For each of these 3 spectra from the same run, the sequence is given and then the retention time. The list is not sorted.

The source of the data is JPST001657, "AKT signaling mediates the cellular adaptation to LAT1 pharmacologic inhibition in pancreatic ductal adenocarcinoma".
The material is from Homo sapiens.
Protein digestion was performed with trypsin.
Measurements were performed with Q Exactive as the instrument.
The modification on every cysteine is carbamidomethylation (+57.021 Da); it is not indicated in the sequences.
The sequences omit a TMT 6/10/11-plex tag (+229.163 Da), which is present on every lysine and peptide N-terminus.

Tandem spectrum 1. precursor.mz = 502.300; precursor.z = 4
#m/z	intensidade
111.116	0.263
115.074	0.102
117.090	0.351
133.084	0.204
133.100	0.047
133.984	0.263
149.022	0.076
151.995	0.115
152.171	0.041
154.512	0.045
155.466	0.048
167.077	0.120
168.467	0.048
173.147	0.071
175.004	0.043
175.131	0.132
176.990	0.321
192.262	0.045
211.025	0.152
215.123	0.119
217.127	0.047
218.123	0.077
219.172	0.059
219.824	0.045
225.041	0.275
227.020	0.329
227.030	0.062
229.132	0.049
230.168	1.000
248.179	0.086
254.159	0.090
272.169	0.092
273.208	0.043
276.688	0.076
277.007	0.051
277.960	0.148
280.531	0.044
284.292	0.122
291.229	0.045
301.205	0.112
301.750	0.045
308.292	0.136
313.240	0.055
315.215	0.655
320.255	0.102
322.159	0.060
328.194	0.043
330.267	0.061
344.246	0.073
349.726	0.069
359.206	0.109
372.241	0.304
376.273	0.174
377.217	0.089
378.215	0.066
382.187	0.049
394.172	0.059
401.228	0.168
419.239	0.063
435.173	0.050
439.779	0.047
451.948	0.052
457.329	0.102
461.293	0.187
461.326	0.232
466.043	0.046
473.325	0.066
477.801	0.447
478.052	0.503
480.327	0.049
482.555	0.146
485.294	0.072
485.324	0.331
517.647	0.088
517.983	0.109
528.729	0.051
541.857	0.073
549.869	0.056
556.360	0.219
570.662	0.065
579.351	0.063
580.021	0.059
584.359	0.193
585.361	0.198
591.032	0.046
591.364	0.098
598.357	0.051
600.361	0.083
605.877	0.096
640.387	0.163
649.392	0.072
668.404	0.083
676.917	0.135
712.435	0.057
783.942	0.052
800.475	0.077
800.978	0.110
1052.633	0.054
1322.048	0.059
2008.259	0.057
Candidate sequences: {"AALAPAKES[Phospho]PRK": 0.99}
Annotation: 230.168 intact tag, 273.208 a1+, 301.205 b1+, 315.215 y3++, 344.246 a2+, 349.726 y4-H3PO4++, 372.241 b2+, 376.273 y1+, 457.329 a3+, 477.801 p-H3PO4++++, 478.052 p-H3PO4++++ iso1, 485.324 b3+, 556.360 b4+, 605.877 b8++, 640.387 b9-H3PO4++, 676.917 y8-H3PO4++, 712.435 y9-H3PO4++
Recorded at 138.3 min

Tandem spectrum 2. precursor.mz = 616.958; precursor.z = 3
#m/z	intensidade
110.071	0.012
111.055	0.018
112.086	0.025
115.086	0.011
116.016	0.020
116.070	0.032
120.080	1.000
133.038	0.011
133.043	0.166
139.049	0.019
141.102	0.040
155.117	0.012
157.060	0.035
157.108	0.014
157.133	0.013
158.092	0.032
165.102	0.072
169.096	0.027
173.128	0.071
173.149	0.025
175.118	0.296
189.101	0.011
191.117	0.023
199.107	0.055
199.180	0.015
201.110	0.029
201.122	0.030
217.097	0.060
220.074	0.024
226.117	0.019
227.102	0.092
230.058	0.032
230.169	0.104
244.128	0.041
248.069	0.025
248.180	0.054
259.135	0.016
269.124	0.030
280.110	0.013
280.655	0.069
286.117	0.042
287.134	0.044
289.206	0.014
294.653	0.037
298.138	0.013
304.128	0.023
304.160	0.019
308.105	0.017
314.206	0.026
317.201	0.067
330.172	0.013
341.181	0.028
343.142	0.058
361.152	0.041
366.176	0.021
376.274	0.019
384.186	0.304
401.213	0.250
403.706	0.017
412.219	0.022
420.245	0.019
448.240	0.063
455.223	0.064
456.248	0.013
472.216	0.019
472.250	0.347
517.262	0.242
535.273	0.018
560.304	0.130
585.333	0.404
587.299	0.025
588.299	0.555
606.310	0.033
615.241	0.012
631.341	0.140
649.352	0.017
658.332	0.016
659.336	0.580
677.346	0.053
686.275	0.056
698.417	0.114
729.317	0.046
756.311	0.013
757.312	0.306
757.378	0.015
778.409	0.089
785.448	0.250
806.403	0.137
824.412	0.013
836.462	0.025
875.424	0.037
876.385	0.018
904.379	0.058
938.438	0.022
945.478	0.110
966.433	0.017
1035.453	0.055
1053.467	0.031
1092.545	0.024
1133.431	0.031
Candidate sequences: {"SMS[Phospho]AAFCSLLAPER": 0.99}
Annotation: 112.086 imm. R-NH3, 120.080 imm. F, 133.043 imm. C(cam), 141.102 internal AP-CO, 157.108 y1-H2O+, 158.092 y1-NH3+, 169.096 internal AP, 173.128 internal SL-CO, 175.118 y1+, 199.107 internal PE-CO, 201.110 y3++, 201.122 internal SL, 220.074 internal CS-CO, 227.102 internal PE, 230.058 internal CS-H2O, 230.169 intact tag, 248.069 internal CS, 280.110 internal FC-CO, 287.134 y2-NH3+, 289.206 a1+, 298.138 internal APE, 304.160 y2+, 308.105 internal FC, 314.206 internal SLL, 317.201 b1+, 343.142 internal CSL-H2O, 361.152 internal CSL, 384.186 y3-NH3+, 401.213 y3+, 420.245 a2+, 448.240 b2+, 455.223 y4-NH3+, 472.250 y4+, 517.262 b3-H3PO4+, 585.333 y5+, 588.299 b4-H3PO4+, 615.241 b3+, 659.336 b5-H3PO4+, 686.275 b4+, 698.417 y6+, 729.317 a5+, 757.312 b5+, 785.448 y7+, 806.403 b6-H3PO4+, 876.385 a6+, 904.379 b6+, 945.478 y8+, 966.433 b7-H3PO4+, 1053.467 b8-H3PO4+, 1092.545 y9+, 1133.431 b8-H2O+
Recorded at 95.0 min

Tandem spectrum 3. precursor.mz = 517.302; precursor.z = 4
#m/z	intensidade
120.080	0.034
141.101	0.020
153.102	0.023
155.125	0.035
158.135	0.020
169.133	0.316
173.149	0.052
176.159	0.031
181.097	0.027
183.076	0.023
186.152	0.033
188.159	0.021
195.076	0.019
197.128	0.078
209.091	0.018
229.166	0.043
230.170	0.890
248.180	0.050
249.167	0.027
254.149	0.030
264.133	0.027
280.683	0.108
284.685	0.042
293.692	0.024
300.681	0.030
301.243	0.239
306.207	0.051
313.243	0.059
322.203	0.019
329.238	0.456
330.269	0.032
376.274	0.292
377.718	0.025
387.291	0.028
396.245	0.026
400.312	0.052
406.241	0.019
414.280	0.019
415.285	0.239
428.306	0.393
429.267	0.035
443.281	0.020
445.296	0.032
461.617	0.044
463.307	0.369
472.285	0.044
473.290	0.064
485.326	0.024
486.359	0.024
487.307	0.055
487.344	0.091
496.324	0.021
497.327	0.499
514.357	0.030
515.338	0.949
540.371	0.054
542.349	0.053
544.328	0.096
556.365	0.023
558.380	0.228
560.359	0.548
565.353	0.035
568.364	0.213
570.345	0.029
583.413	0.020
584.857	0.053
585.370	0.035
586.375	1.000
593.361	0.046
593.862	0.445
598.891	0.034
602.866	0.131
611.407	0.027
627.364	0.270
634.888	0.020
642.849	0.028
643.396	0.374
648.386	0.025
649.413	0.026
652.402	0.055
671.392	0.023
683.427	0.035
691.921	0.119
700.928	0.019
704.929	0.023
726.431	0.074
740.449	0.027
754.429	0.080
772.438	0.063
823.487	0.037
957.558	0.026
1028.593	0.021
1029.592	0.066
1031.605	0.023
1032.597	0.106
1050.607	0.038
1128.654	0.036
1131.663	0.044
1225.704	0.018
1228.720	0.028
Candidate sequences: {"VVSAPVGKET[Phospho]PSK": 0.99}
Annotation: 169.133 internal PV-CO, 197.128 internal PV, 230.170 intact tag, 254.149 internal PVG, 280.683 y3++, 301.243 a1+, 322.203 y4-H3PO4++, 329.238 b1+, 376.274 y1+, 387.291 internal GK-CO, 400.312 a2+, 415.285 internal GK, 428.306 b2+, 445.296 y2-H2O+, 463.307 y2+, 487.307 internal KE, 487.344 a3+, 497.327 b3-H2O+, 514.357 internal VGK, 515.338 b3+, 542.349 y3-H2O+, 544.328 internal GKE, 558.380 a4+, 560.359 y3+, 565.353 y6-H3PO4++, 568.364 b4-H2O+, 586.375 b4+, 593.862 y7-H3PO4++, 598.891 b8++, 611.407 internal PVGK, 642.849 y7++, 643.396 y4-H3PO4+, 683.427 b5+, 691.921 y9-H3PO4++, 704.929 b10-H3PO4++, 740.449 internal PVGKE, 772.438 y5-H3PO4+
Recorded at 54.1 min